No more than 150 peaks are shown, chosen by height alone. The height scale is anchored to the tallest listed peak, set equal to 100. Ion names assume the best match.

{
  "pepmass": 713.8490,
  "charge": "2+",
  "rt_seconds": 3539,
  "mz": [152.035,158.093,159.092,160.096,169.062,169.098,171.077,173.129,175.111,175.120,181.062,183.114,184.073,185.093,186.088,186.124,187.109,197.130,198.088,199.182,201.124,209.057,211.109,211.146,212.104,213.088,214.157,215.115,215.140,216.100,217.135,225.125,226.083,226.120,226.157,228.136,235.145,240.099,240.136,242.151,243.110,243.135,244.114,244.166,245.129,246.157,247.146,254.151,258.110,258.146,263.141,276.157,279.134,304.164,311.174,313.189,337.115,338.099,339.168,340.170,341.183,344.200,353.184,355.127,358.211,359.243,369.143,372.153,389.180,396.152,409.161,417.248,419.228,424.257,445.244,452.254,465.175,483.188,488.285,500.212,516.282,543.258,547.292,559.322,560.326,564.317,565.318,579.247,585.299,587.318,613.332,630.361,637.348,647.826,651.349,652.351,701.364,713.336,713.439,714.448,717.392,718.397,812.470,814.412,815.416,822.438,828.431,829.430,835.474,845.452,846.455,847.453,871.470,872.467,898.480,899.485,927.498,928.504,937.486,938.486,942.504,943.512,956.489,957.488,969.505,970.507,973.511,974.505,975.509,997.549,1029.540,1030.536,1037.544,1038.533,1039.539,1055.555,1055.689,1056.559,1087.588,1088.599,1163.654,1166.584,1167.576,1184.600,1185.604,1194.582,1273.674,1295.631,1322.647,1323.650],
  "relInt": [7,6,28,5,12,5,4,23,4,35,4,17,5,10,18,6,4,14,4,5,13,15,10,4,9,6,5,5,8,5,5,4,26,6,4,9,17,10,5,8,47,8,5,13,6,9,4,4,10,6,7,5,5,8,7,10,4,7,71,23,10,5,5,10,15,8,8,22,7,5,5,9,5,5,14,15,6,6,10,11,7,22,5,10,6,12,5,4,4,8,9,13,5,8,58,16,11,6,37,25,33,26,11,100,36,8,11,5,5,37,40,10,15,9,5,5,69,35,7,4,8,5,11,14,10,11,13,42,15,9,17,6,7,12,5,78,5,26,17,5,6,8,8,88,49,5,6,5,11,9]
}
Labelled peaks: 175.120 = y1+ +R, 304.164 = y2+ +E, 417.248 = y3+ +L, 564.317 = y4+ +F, 651.349 = y5+ +S, 814.412 = y6+ +Y, 927.498 = y7+ +L, 1055.555 = y8+ +Q, 1184.600 = y9+ +E, 243.110 = b2+ +NQ, 372.153 = b3+ +E, 500.212 = b4+ +Q, 158.093 = y1-NH3+, 547.292 = y4-NH3+, 1037.544 = y8-H2O+, 1038.533 = y8-NH3+, 1166.584 = y9-H2O+, 1295.631 = y10-NH3+, 647.826 = y10-H2O++, 226.083 = b2-NH3+, 355.127 = b3-NH3+, 483.188 = b4-NH3+, 215.115 = a2+, 244.114 = b2+ M+1, 565.318 = y4+ M+1, 652.351 = y5+ M+1, 815.416 = y6+ M+1, 928.504 = y7+ M+1, 1039.539 = y8-NH3+ M+1, 1056.559 = y8+ M+1, 1185.604 = y9+ M+1
Possible identities:
  NQEQLYSFLER: 99%
Mass error: -3.8 ppm
Matched intensity: 39%
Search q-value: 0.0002
Precursor neutral mass: 1425.683 Da
Stretches of unproven order: N1-Q2

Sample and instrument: Enzyme: trypsin. Measured on Orbitrap Fusion (HCD).